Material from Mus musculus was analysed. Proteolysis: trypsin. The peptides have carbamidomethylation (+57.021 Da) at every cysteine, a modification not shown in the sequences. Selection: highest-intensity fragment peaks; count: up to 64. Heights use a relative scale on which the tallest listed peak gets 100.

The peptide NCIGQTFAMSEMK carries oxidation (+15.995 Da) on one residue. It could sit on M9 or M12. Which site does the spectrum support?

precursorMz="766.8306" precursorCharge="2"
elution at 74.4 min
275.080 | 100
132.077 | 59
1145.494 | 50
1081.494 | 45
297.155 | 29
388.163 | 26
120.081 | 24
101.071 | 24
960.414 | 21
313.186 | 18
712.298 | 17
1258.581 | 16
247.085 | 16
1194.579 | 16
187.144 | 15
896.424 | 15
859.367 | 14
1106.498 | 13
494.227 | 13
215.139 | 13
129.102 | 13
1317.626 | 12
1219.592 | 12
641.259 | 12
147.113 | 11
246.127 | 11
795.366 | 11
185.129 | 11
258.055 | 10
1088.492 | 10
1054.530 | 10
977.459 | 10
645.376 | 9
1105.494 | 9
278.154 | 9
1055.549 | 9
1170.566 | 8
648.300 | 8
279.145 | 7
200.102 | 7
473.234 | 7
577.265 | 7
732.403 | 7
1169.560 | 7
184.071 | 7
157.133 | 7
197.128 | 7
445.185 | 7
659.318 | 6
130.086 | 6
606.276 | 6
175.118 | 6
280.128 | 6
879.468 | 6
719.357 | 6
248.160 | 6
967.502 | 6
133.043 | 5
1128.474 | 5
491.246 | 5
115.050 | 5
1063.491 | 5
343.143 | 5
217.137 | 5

y2 at 278.154 and y4 at 494.227: consistent with M9, not with M12. Assigned site M9: NCIGQTFAM(+15.99)SEMK.

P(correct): 0.99
Assigned peaks: 101.071 is immonium Q; 120.081 is immonium F; 129.102 is y1-H2O; 130.086 is y1-NH3; 133.043 is immonium C(cam); 147.113 is y1; 247.085 is a2; 258.055 is b2-NH3; 275.080 is b2; 278.154 is y2; 388.163 is b3; 445.185 is b4; 494.227 is y4; 577.265 is y5-CH4SO; 641.259 is y5; 648.300 is y6-CH4SO; 712.298 is y6; 795.366 is y7-CH4SO; 859.367 is y7; 960.414 is y8; 1081.494 is y10-CH4SO; 1128.474 is y10-NH3; 1145.494 is y10; 1194.579 is y11-CH4SO; 1258.581 is y11